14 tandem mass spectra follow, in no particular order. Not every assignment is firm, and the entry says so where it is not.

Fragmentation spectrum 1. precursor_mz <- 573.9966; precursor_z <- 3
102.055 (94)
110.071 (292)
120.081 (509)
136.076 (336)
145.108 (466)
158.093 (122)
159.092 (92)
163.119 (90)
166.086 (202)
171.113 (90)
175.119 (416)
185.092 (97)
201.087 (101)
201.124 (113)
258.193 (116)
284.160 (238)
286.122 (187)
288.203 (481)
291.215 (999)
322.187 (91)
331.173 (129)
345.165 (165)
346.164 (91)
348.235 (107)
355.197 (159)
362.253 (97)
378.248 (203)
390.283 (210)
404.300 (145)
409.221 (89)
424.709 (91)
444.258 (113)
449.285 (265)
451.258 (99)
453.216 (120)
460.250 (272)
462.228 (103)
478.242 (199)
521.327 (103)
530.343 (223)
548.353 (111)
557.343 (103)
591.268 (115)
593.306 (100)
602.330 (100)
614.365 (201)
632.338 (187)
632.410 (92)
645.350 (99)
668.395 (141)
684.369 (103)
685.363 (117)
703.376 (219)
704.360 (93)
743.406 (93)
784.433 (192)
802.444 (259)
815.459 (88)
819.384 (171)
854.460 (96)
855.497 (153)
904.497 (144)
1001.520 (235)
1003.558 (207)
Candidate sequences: {"(itraq4)-TLENTVVAEAVASK(itraq4)": "99%"}
Peak assignments: 102.055 -> imm(E) | 145.108 -> whole tag | 291.215 -> y1 | 378.248 -> y2 | 449.285 -> y3 | 451.258 -> y8-NH3²⁺ | 530.343 -> y4-H2O | 548.353 -> y4 | 602.330 -> b4 | 685.363 -> b5-H2O | 703.376 -> b5 | 784.433 -> b6-H2O | 802.444 -> b6

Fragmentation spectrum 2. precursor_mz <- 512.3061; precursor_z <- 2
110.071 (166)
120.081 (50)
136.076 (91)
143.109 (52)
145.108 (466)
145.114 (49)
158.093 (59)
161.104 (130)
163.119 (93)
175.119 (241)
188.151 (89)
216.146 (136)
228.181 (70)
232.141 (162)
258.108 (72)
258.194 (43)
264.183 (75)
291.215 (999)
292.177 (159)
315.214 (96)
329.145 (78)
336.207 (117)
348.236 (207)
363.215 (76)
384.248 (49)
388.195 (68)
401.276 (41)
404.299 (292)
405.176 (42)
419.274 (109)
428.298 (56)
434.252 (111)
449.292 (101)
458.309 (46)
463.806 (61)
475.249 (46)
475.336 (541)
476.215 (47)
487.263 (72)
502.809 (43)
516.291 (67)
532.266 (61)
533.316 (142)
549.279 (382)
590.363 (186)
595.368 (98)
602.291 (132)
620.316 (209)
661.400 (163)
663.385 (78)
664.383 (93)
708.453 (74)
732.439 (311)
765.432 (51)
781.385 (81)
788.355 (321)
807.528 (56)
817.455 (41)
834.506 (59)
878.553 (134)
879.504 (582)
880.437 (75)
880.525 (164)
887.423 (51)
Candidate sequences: {"(itraq4)-FAADAIK(itraq4)": "99%"}
Peak assignments: 120.081 -> imm(F) | 145.108 -> whole tag | 258.108 -> internal AAD | 264.183 -> a1 | 291.215 -> y1 | 292.177 -> b1 | 329.145 -> internal AADA | 363.215 -> b2 | 404.299 -> y2 | 434.252 -> b3 | 458.309 -> y3-NH3 | 475.336 -> y3 | 549.279 -> b4 | 590.363 -> y4 | 620.316 -> b5 | 661.400 -> y5 | 732.439 -> y6

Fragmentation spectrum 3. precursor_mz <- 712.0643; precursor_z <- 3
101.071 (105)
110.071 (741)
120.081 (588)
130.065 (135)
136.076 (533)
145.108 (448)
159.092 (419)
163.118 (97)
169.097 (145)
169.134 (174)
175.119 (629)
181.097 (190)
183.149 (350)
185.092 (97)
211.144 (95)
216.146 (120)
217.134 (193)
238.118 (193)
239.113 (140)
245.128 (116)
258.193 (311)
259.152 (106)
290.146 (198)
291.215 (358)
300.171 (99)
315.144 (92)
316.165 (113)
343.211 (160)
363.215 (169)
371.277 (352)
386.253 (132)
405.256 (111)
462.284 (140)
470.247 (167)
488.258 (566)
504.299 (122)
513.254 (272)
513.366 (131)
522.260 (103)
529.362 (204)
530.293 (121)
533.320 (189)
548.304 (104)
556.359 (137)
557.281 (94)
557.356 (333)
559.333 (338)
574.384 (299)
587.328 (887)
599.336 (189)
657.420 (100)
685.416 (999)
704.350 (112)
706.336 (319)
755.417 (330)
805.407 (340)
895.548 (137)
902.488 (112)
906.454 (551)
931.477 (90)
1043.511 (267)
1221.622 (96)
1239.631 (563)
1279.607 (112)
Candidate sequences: {"(itraq4)-LLWQPIPVHTVSLSEDR": "99%"}
Peak assignments: 101.071 -> imm(Q) | 110.071 -> imm(H) | 145.108 -> whole tag | 159.092 -> imm(W) | 175.119 -> y1 | 183.149 -> internal PI-CO | 211.144 -> internal PI | 239.113 -> internal HT | 258.193 -> b1 | 290.146 -> y2 | 300.171 -> internal LW | 315.144 -> internal WQ | 371.277 -> b2 | 513.254 -> y9-H2O²⁺ | 522.260 -> y9²⁺ | 529.362 -> a3 | 557.356 -> b3 | 657.420 -> a4 | 685.416 -> b4 | 706.336 -> y6 | 805.407 -> y7 | 895.548 -> b6 | 906.454 -> y8 | 1043.511 -> y9 | 1221.622 -> y11-H2O | 1239.631 -> y11

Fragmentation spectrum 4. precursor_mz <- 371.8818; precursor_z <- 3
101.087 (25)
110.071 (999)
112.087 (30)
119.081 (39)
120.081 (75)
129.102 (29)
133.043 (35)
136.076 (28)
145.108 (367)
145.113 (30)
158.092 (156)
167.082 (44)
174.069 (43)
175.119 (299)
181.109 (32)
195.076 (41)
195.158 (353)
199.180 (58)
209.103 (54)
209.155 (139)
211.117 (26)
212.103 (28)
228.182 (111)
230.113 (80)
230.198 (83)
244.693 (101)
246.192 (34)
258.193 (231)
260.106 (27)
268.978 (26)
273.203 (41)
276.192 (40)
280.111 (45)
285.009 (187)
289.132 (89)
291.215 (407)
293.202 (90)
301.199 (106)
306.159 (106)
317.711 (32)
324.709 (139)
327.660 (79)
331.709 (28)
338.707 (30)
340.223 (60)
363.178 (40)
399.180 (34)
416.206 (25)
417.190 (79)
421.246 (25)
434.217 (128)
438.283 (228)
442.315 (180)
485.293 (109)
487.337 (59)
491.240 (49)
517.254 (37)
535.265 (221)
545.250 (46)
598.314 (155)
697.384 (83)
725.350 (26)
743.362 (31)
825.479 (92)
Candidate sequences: {"(itraq4)-IIAHTQMR": "99%"}
Peak assignments: 110.071 -> imm(H) | 112.087 -> imm(R-NH3) | 145.108 -> whole tag | 158.092 -> y1-NH3 | 175.119 -> y1 | 181.109 -> internal AH-CO | 209.103 -> internal AH | 212.103 -> internal TQ-H2O | 230.113 -> internal TQ | 230.198 -> a1 | 258.193 -> b1 | 260.106 -> internal QM | 289.132 -> y2-NH3 | 306.159 -> y2 | 327.660 -> y5-H2O²⁺ | 331.709 -> b5-H2O²⁺ | 363.178 -> y6-H2O²⁺ | 416.206 -> y3-H2O | 417.190 -> y3-NH3 | 434.217 -> y3 | 442.315 -> b3 | 517.254 -> y4-H2O | 535.265 -> y4 | 725.350 -> y6-H2O | 743.362 -> y6

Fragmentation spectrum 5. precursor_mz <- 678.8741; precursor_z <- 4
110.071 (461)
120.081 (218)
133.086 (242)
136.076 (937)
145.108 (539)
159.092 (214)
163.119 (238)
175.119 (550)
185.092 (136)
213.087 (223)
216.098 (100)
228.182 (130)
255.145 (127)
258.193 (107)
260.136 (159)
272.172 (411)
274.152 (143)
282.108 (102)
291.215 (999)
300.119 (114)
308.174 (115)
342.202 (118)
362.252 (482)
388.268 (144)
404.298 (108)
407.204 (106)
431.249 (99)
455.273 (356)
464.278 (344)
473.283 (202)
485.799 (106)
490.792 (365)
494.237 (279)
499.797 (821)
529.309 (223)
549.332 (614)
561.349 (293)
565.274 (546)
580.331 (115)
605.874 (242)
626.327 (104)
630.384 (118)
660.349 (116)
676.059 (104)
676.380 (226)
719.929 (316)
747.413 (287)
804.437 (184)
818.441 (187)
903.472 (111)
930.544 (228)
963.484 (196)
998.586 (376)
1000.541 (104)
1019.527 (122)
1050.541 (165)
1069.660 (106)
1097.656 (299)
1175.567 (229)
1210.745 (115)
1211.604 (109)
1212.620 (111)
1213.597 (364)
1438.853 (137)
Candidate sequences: {"(itraq4)-RLVGQGATAVLLDVPDSEGEAQAK(itraq4)": "90%"}
Peak assignments: 145.108 -> whole tag | 185.092 -> internal PD-CO | 213.087 -> internal PD | 282.108 -> internal PDS-H2O | 291.215 -> y1 | 300.119 -> internal PDS | 342.202 -> internal LLD | 362.252 -> y2 | 455.273 -> b8-H2O²⁺ | 464.278 -> b8²⁺ | 473.283 -> y3-NH3 | 490.792 -> b9-H2O²⁺ | 499.797 -> b9²⁺ | 549.332 -> b10²⁺ | 561.349 -> y4 | 605.874 -> b11²⁺ | 719.929 -> b13²⁺ | 747.413 -> y6 | 963.484 -> y8 | 998.586 -> b9 | 1069.660 -> a10 | 1097.656 -> b10 | 1175.567 -> y10 | 1210.745 -> b11 | 1438.853 -> b13

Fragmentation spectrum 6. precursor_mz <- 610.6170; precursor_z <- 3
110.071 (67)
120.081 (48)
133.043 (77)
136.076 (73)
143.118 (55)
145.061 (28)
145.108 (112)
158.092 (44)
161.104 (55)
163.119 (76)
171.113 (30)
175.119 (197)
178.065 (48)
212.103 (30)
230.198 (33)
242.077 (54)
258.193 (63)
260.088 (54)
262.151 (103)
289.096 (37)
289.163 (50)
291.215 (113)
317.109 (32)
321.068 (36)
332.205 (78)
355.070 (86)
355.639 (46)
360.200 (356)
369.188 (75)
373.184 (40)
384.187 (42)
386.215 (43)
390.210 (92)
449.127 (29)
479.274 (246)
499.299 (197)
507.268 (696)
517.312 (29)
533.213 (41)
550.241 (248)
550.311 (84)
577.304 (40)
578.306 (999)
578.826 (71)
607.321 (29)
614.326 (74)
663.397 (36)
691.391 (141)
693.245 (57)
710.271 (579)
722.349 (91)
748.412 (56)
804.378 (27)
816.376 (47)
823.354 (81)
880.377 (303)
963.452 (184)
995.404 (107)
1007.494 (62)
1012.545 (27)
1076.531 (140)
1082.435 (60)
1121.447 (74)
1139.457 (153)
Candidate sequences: {"(itraq4)-GSAFAIGSDGLC(cam)C(cam)QSR": "99%"}
Peak assignments: 120.081 -> imm(F) | 133.043 -> imm(C(cam)) | 143.118 -> internal IG-CO | 145.061 -> internal GS | 145.108 -> whole tag | 158.092 -> y1-NH3 | 171.113 -> internal IG | 175.119 -> y1 | 242.077 -> internal GSD-H2O | 260.088 -> internal GSD | 262.151 -> y2 | 289.096 -> internal C(cam)Q | 289.163 -> b2 | 317.109 -> internal GSDG | 321.068 -> internal C(cam)C(cam) | 332.205 -> a3 | 355.639 -> y5²⁺ | 360.200 -> b3 | 373.184 -> y3-NH3 | 390.210 -> y3 | 449.127 -> internal C(cam)C(cam)Q | 479.274 -> a4 | 507.268 -> b4 | 533.213 -> y4-NH3 | 550.241 -> y4 | 550.311 -> a5 | 578.306 -> b5 | 663.397 -> a6 | 691.391 -> b6 | 693.245 -> y5-NH3 | 710.271 -> y5 | 748.412 -> b7 | 823.354 -> y6 | 880.377 -> y7 | 995.404 -> y8 | 1007.494 -> b10 | 1082.435 -> y9 | 1121.447 -> y10-H2O | 1139.457 -> y10

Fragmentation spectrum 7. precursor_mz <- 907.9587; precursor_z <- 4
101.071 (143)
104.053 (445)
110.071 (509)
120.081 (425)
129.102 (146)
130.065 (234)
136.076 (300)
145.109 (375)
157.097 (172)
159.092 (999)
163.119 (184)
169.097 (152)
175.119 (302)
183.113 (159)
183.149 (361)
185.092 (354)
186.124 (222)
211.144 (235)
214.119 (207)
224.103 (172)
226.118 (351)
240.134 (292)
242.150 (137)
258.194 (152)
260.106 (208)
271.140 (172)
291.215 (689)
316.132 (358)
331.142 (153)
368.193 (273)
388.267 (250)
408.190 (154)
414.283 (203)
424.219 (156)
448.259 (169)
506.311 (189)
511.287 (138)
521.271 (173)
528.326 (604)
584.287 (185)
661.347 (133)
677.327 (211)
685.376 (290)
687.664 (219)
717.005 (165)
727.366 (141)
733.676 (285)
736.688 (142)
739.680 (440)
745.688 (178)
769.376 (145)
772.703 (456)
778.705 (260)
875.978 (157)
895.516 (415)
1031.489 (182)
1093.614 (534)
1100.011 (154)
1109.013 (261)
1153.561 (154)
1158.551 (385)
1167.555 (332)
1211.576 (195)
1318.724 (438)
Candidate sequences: {"(ac)-AAMQPAAQLQFQNLMSPSGPSLPQPTPIHQEK(itraq4)": "60%"}
Peak assignments: 101.071 -> imm(Q) | 104.053 -> imm(M) | 110.071 -> imm(H) | 120.081 -> imm(F) | 145.109 -> whole tag | 157.097 -> a2 | 185.092 -> b2 | 240.134 -> internal PAA | 271.140 -> internal AAQ | 291.215 -> y1 | 316.132 -> b3 | 331.142 -> internal AMQ | 368.193 -> internal QPAA | 424.219 -> internal PQPT | 448.259 -> y6²⁺ | 521.271 -> internal PQPTP | 685.376 -> y4 | 895.516 -> y6 | 1093.614 -> y8 | 1318.724 -> y10

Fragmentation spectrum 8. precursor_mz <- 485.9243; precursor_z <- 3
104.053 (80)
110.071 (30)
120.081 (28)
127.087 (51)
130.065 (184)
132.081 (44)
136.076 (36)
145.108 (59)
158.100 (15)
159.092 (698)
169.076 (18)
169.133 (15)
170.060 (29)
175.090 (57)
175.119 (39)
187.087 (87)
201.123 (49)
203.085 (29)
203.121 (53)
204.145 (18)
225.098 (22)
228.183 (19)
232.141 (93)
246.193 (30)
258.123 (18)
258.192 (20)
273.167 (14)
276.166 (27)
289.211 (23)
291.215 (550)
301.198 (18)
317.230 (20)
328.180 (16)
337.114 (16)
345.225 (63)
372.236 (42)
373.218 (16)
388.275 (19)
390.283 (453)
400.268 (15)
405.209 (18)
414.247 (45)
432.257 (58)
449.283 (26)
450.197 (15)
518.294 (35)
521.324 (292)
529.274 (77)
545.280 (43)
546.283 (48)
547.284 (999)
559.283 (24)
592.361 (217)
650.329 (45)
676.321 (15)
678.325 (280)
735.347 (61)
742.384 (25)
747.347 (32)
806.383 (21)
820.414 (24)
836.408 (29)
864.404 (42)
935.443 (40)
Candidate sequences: {"(itraq4)-SISDMWAMVK(itraq4)": "99%"}
Peak assignments: 104.053 -> imm(M) | 145.108 -> whole tag | 159.092 -> imm(W) | 175.090 -> internal AM-CO | 201.123 -> internal IS | 203.085 -> internal AM | 204.145 -> a1 | 232.141 -> b1 | 258.123 -> internal WA | 291.215 -> y1 | 317.230 -> a2 | 345.225 -> b2 | 390.283 -> y2 | 414.247 -> b3-H2O | 432.257 -> b3 | 521.324 -> y3 | 529.274 -> b4-H2O | 547.284 -> b4 | 592.361 -> y4 | 650.329 -> a5 | 678.325 -> b5 | 836.408 -> a6 | 864.404 -> b6 | 935.443 -> b7

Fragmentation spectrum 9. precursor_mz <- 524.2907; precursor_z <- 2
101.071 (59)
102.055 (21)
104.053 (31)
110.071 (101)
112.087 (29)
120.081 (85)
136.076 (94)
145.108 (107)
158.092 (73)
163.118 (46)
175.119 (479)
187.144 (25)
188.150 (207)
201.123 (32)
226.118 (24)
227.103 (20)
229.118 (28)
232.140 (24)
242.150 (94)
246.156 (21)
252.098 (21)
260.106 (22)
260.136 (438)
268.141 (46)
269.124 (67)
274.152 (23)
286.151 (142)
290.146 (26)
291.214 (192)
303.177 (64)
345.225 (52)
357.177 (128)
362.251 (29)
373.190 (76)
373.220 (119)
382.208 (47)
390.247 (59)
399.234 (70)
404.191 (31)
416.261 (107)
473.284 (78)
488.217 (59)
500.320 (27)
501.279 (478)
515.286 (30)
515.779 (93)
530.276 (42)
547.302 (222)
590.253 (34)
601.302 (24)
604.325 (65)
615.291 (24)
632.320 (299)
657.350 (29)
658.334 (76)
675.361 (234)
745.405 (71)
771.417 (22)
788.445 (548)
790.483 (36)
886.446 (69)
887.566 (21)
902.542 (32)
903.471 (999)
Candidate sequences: {"(itraq4)-DLQMLQR": "99%"}
Peak assignments: 101.071 -> imm(Q) | 104.053 -> imm(M) | 112.087 -> imm(R-NH3) | 145.108 -> whole tag | 158.092 -> y1-NH3 | 175.119 -> y1 | 232.140 -> a1 | 242.150 -> internal LQ | 260.106 -> internal QM | 260.136 -> b1 | 274.152 -> y4²⁺ | 286.151 -> y2-NH3 | 303.177 -> y2 | 345.225 -> a2 | 373.190 -> internal LQM | 373.220 -> b2 | 399.234 -> y3-NH3 | 416.261 -> y3 | 473.284 -> a3 | 501.279 -> b3 | 515.286 -> parent-H2O²⁺ | 515.779 -> parent-NH3²⁺ | 530.276 -> y4-NH3 | 547.302 -> y4 | 604.325 -> a4 | 615.291 -> b4-NH3 | 632.320 -> b4 | 658.334 -> y5-NH3 | 675.361 -> y5 | 745.405 -> b5 | 771.417 -> y6-NH3 | 788.445 -> y6

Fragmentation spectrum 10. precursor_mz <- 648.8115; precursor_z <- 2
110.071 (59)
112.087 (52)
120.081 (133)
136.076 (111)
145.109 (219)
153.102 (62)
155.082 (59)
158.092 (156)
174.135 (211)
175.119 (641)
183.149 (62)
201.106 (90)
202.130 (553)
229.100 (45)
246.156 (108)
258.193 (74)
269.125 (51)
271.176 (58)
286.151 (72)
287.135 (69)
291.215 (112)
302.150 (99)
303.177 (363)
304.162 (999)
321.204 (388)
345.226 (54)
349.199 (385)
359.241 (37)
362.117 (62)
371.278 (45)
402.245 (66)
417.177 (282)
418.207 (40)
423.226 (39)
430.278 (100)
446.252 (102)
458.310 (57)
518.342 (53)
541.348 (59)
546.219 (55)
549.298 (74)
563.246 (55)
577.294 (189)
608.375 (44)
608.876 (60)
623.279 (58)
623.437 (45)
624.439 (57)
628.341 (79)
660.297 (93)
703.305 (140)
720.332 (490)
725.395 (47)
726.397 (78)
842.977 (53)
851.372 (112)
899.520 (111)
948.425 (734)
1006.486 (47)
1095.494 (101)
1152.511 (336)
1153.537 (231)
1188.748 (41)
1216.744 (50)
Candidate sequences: {"(itraq4)-GFPMPGFDER": "99%"}
Peak assignments: 112.087 -> imm(R-NH3) | 120.081 -> imm(F) | 145.109 -> whole tag | 155.082 -> internal PG | 158.092 -> y1-NH3 | 174.135 -> a1 | 175.119 -> y1 | 201.106 -> internal PM-CO | 202.130 -> b1 | 229.100 -> internal PM | 286.151 -> y2-H2O | 287.135 -> y2-NH3 | 302.150 -> internal PGF | 304.162 -> y2 | 321.204 -> a2 | 349.199 -> b2 | 417.177 -> internal PGFD | 446.252 -> b3 | 546.219 -> internal PGFDE | 549.298 -> a4 | 577.294 -> b4 | 623.279 -> y5 | 703.305 -> y6-NH3 | 720.332 -> y6 | 851.372 -> y7 | 948.425 -> y8 | 1095.494 -> y9

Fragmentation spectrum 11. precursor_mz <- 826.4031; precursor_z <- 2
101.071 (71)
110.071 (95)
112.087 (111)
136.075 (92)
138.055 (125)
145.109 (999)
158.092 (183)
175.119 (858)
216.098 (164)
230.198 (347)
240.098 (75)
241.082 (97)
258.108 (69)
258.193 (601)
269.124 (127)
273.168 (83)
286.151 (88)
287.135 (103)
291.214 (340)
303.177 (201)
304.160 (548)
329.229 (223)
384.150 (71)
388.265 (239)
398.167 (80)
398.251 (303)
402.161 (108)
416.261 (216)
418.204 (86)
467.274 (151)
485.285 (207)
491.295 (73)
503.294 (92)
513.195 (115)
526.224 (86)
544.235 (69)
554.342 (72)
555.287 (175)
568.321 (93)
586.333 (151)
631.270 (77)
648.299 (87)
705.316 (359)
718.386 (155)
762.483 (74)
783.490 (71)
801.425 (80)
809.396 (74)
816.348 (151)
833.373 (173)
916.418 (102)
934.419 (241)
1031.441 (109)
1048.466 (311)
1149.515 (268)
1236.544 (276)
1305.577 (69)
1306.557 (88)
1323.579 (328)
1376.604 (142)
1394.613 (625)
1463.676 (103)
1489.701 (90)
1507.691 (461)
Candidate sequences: {"(itraq4)-LASSTNTQGSQEER": "99%"}
Peak assignments: 101.071 -> imm(Q) | 112.087 -> imm(R-NH3) | 145.109 -> whole tag | 158.092 -> y1-NH3 | 175.119 -> y1 | 216.098 -> internal TN | 230.198 -> a1 | 240.098 -> internal QE-H2O | 258.108 -> internal QE | 258.193 -> b1 | 286.151 -> y2-H2O | 287.135 -> y2-NH3 | 304.160 -> y2 | 329.229 -> b2 | 388.265 -> a3 | 398.251 -> b3-H2O | 402.161 -> internal GSQE | 416.261 -> b3 | 485.285 -> b4-H2O | 503.294 -> b4 | 544.235 -> y4-NH3 | 586.333 -> b5-H2O | 631.270 -> y5-NH3 | 648.299 -> y5 | 705.316 -> y6 | 718.386 -> b6 | 801.425 -> b7-H2O | 816.348 -> y7-NH3 | 833.373 -> y7 | 916.418 -> y8-H2O | 934.419 -> y8 | 1031.441 -> y9-NH3 | 1048.466 -> y9 | 1149.515 -> y10 | 1236.544 -> y11 | 1305.577 -> y12-H2O | 1306.557 -> y12-NH3 | 1323.579 -> y12 | 1376.604 -> y13-H2O | 1394.613 -> y13

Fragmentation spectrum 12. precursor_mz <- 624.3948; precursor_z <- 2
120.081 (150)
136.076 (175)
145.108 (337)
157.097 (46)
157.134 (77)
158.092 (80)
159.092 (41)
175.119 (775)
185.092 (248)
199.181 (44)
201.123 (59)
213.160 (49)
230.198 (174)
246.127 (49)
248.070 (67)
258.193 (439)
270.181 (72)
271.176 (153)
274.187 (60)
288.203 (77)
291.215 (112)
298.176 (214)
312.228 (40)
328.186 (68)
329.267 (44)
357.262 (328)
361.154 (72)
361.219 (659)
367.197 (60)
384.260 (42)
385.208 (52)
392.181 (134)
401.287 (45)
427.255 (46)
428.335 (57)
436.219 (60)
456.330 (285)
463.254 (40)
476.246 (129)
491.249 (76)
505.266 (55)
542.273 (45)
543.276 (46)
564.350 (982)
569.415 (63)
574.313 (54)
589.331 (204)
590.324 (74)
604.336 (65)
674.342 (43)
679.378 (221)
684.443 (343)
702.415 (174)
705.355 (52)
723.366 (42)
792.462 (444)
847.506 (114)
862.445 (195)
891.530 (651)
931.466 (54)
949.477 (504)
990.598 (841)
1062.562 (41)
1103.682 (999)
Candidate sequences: {"(itraq4)-LVVLDYIIR": "99%"}
Peak assignments: 136.076 -> imm(Y) | 145.108 -> whole tag | 158.092 -> y1-NH3 | 175.119 -> y1 | 213.160 -> internal VL | 230.198 -> a1 | 258.193 -> b1 | 271.176 -> y2-NH3 | 288.203 -> y2 | 312.228 -> internal VVL | 328.186 -> internal VLD | 329.267 -> a2 | 357.262 -> b2 | 384.260 -> y3-NH3 | 392.181 -> internal LDY | 401.287 -> y3 | 427.255 -> internal VVLD | 428.335 -> a3 | 456.330 -> b3 | 491.249 -> internal VLDY | 505.266 -> internal LDYI | 564.350 -> y4 | 569.415 -> b4 | 679.378 -> y5 | 684.443 -> b5 | 792.462 -> y6 | 847.506 -> b6 | 891.530 -> y7 | 990.598 -> y8

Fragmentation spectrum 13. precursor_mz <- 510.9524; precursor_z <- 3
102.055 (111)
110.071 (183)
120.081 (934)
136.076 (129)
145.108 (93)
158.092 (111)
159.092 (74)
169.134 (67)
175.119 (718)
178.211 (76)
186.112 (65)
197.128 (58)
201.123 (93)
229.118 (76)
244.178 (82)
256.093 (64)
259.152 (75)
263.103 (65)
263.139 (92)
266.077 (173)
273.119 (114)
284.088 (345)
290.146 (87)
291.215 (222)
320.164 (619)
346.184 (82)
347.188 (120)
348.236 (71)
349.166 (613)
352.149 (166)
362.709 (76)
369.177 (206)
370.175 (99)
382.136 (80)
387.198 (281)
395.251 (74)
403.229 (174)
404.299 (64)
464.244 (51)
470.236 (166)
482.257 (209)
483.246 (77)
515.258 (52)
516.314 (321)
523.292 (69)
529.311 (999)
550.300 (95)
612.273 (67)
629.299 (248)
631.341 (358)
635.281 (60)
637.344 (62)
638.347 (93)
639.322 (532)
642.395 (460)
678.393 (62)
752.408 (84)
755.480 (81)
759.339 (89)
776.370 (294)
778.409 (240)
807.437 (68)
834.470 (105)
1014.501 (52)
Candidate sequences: {"(itraq4)-VLGDLIFNQPDR": "99%"}
Peak assignments: 120.081 -> imm(F) | 145.108 -> whole tag | 158.092 -> y1-NH3 | 175.119 -> y1 | 244.178 -> b1 | 273.119 -> y2-NH3 | 290.146 -> y2 | 370.175 -> y3-NH3 | 387.198 -> y3 | 515.258 -> y4 | 529.311 -> b4 | 612.273 -> y5-NH3 | 629.299 -> y5 | 642.395 -> b5 | 755.480 -> b6 | 759.339 -> y6-NH3 | 776.370 -> y6

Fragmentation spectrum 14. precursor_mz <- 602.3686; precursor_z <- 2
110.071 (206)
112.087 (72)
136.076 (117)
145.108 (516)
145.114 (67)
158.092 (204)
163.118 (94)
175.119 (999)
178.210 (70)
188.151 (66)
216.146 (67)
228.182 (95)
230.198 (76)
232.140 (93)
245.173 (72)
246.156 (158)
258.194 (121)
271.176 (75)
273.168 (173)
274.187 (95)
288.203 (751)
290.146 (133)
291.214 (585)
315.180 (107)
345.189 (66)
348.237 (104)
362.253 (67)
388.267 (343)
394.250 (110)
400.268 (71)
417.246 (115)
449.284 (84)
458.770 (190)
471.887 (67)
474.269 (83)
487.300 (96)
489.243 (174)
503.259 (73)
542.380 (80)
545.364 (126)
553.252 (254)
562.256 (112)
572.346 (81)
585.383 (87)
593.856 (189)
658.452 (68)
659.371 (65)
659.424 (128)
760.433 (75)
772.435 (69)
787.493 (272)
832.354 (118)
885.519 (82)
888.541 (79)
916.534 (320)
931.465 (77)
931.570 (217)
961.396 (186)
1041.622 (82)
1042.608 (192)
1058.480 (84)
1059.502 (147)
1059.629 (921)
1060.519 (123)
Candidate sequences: {"(itraq4)-QK(itraq4)LEELR": "95%"}
Peak assignments: 112.087 -> imm(R-NH3) | 145.108 -> whole tag | 158.092 -> y1-NH3 | 175.119 -> y1 | 245.173 -> a1 | 271.176 -> y2-NH3 | 273.168 -> b1 | 288.203 -> y2 | 394.250 -> b4²⁺ | 417.246 -> y3 | 458.770 -> b5²⁺ | 545.364 -> b2 | 593.856 -> parent-NH3²⁺ | 658.452 -> b3 | 659.371 -> y5 | 787.493 -> b4 | 888.541 -> a5 | 916.534 -> b5 | 931.570 -> y6

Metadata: The sample derives from Mus musculus. Sample conditions: material: sperm; itraq mix: Cmtm4 knockout and wild type. For digestion, trypsin was used. Mass spectrometer: Q Exactive.